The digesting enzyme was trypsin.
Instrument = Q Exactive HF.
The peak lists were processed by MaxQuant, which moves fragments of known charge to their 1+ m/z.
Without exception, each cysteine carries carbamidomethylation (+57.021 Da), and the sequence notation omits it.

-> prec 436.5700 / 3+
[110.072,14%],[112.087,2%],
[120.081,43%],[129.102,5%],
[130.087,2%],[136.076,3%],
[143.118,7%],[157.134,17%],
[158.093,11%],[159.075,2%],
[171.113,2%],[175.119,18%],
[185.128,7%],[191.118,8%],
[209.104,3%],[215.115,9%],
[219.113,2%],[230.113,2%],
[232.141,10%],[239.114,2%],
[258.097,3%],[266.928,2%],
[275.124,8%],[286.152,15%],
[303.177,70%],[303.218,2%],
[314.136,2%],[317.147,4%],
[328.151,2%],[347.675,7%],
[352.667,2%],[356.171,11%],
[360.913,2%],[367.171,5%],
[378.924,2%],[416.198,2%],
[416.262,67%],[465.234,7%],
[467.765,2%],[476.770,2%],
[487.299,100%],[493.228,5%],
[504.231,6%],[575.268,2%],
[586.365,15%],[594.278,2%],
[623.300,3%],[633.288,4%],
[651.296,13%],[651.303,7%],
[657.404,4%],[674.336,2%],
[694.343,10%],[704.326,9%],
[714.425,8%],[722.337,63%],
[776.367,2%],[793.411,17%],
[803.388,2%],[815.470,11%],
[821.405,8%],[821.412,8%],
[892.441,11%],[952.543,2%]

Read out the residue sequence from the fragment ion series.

The precursor's neutral mass is 1306.688 Da, given m/z 436.5700 and charge 3+.

y ladder (C-terminus first), start = water + proton (19.018):
y1 175.119: +156.101 = R
y2 232.141: +57.022 = G
y3 303.177: +71.036 = A
y4 416.262: +113.085 = L/I
y5 487.299: +71.037 = A
y6 586.365: +99.066 = V
y7 657.404: +71.039 = A
y8 714.425: +57.021 = G
y9 815.470: +101.045 = T
Taking the last y ion from MH+ leaves 492.23 = unidentified residues

b series, N-terminal end first, starting from the mass of a proton (1.007):
b2 219.113: +218.106 = possibly A + F
b3 356.171: +137.058 = H
b4 493.228: +137.057 = H
b5 594.278: +101.050 = T
b6 651.303: +57.025 = G
b7 722.337: +71.034 = A
b8 821.405: +99.068 = V
b9 892.441: +71.036 = A

These singly charged ions give only part of the sequence: (218.106 Da)HHTGAVALAGR. I and L are not distinguished.

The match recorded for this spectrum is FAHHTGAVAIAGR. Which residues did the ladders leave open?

FA accounts for the 218.106 gap (calc. 218.106).
Peptide mass: 1306.689 Da (calculated).

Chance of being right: 99%
Labelled peaks: 487.30 = y5, 303.18 = y3, 416.26 = y4, 722.34 = b7, 120.08 = immonium F, 175.12 = y1, 793.41 = a8, 157.13 = internal-AI-CO, 586.37 = y6, 286.15 = y3-NH3, 110.07 = immonium H, 892.44 = b9, 815.47 = y9, 158.09 = y1-NH3, 356.17 = b3, 232.14 = y2, 694.34 = a7, 704.33 = b7-H2O, 215.12 = y2-NH3, 275.12 = internal-HH, 714.43 = y8, 191.12 = a2, 821.41 = b8, 651.30 = b6, 465.23 = a4, 185.13 = internal-AI, 143.12 = internal-AV-CO, 367.17 = internal-HTGA, 493.23 = b4, 633.29 = b6-H2O, 317.15 = b6-H2O++, 657.40 = y7, 209.10 = internal-AH, 623.30 = a6, 352.67 = b7-H2O++, 219.11 = b2, 171.11 = internal-AV, 159.08 = internal-TG, 230.11 = internal-TGA, 467.77 = y10-H2O++, 476.77 = y10++, 594.28 = b5, 239.11 = internal-HT, 112.09 = immonium R-NH3, 803.39 = b8-H2O